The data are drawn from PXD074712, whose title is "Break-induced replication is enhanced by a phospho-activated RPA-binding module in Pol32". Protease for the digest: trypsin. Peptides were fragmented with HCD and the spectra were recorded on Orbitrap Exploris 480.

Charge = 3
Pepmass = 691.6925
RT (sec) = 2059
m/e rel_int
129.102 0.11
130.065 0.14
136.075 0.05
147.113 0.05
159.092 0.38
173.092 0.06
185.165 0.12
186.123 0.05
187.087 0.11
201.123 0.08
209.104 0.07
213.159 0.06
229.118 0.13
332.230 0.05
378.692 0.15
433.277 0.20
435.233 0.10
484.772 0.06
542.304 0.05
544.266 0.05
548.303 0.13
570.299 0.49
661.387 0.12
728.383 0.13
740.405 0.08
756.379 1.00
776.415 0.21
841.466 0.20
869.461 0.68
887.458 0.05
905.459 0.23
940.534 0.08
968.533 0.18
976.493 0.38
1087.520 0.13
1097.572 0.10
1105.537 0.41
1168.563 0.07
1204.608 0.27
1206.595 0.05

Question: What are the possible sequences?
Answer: RENGLWIVEAEDIDTGKK (prob. 0.99)

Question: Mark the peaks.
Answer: 147.113 = y1 +K, 332.230 = y3 +GK, 433.277 = y4 +T, 548.303 = y5 +D, 661.387 = y6 +I, 776.415 = y7 +D, 905.459 = y8 +E, 976.493 = y9 +A, 1105.537 = y10 +E, 1204.608 = y11 +V, 570.299 = b5, 756.379 = b6 +W, 378.692 = b6++, 869.461 = b7 +I, 435.233 = b7++, 968.533 = b8 +V, 484.772 = b8++, 1097.572 = b9 +E, 129.102 = y1-H2O, 1087.520 = y10-H2O, 544.266 = y10-H2O++, 542.304 = a5, 728.383 = a6, 841.466 = a7, 940.534 = a8, 185.165 = internal IV-CO, 186.123 = internal GK, 201.123 = internal VE-CO, 213.159 = internal IV, 229.118 = internal VE, 159.092 = immonium W

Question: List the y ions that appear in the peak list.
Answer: y1, y3, y4, y5, y6, y7, y8, y9, y10 and y11.